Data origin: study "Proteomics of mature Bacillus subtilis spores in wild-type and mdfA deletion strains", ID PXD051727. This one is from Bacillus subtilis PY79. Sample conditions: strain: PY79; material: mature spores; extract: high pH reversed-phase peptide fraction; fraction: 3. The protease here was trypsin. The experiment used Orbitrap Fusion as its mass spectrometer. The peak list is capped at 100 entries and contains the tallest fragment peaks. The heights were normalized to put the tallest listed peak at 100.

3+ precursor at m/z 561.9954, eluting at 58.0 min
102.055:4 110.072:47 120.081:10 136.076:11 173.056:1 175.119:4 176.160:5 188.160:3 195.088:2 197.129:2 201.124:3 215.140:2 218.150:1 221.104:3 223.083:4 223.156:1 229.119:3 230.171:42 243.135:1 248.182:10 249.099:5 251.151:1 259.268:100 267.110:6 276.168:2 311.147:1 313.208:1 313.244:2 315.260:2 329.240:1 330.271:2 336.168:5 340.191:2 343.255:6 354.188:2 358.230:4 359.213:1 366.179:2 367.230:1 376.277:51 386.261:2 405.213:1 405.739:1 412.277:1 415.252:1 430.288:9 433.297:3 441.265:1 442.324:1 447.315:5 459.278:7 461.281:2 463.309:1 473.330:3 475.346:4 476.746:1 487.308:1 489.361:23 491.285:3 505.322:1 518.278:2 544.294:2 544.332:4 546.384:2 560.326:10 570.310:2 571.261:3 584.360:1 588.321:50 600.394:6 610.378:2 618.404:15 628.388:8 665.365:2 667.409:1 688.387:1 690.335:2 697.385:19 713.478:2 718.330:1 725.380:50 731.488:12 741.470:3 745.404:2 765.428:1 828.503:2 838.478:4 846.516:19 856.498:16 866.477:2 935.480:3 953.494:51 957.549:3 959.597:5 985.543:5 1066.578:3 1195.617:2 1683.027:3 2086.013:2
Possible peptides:
* [+229.1629]-QTEHLDLELK[+229.1629] (0.99)
PTMs: a TMT 6/10/11-plex tag on the N-terminus and a TMT 6/10/11-plex tag on K10
Formula: C69[13C]8H128N16[15N]2O23
Calculated monoisotopic mass: 1682.9609 Da
Mass error: +2.1 ppm
Intensity explained: 61%
Bond coverage: 9 of 9
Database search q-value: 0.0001
From protein: Phosphoglucomutase (pgcA, P18159)
Protein's organism: Bacillus subtilis
What each peak is: y1 376.277, y2 489.361, y3 618.404, y4 731.488, y5 846.516, y6 959.597, b1 358.230, b2 459.278, b3 588.321, b4 725.380, b6 953.494, b7 1066.578, b8 1195.617, y3-H2O 600.394, y4-H2O 713.478, y5-H2O 828.503, y5-NH3^2+ 415.252, b2-H2O 441.265, b3-H2O 570.310, b4-H2O^2+ 354.188, b6-H2O 935.480, a3 560.326, a4 697.385, internal LD-CO 201.124, internal LE-CO 215.140, internal HL-CO 223.156, internal LD 229.119, internal LE 243.135, internal EH-H2O 249.099, internal HL 251.151, internal EH 267.110, internal HLD 366.179, E immonium 102.055, H immonium 110.072, cleaved tag 230.171